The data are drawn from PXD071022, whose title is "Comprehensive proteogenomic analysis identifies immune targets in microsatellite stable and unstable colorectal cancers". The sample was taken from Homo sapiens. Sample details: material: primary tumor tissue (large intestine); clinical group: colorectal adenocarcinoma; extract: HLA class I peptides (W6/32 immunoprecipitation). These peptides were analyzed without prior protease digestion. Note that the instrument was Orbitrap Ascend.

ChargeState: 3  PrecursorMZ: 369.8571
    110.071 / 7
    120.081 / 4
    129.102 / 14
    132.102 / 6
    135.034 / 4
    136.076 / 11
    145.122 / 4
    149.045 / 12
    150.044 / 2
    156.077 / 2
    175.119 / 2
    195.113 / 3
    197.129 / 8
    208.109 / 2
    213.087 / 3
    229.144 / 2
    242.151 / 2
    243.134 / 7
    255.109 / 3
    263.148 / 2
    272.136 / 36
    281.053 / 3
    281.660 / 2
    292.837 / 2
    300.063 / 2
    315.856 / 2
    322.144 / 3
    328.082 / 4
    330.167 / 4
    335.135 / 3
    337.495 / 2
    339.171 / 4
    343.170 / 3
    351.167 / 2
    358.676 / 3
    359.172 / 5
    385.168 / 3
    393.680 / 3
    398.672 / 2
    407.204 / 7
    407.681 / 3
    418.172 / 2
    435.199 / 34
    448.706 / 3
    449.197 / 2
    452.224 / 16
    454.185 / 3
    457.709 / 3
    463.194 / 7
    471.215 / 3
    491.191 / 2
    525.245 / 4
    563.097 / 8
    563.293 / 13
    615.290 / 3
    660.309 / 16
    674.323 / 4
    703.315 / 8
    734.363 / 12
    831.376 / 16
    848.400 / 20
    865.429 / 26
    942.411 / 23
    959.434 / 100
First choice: RDYKNGNQL
Assignment confidence: secure, 99%
Could also be: none close
PTMs: none
Mass error: +2.3 ppm
Bonds covered: 7 of 8
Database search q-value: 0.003
From protein: Chromodomain-helicase-DNA-binding protein 9 (CHD9, Q3L8U1)
Residues: 852-860
Taxon: Homo sapiens
Observed mass: 1106.549 Da
Order not fixed by the main ion series: R1-D2
Annotated peaks: 132.102 = y1, 136.076 = Imm-Y, 242.151 = y2-H2O, 243.134 = y2-NH3, 255.109 = b2-NH3, 272.136 = b2, 330.167 = b5-H2O 2+, 339.171 = b5 2+, 358.676 = b6-H2O 2+, 359.172 = b6-NH3 2+, 407.204 = a3, 418.172 = b3-NH3, 435.199 = b3, 563.293 = b4, 660.309 = b5-NH3, 734.363 = b6, 831.376 = b7-NH3, 848.400 = b7, 959.434 = b8-NH3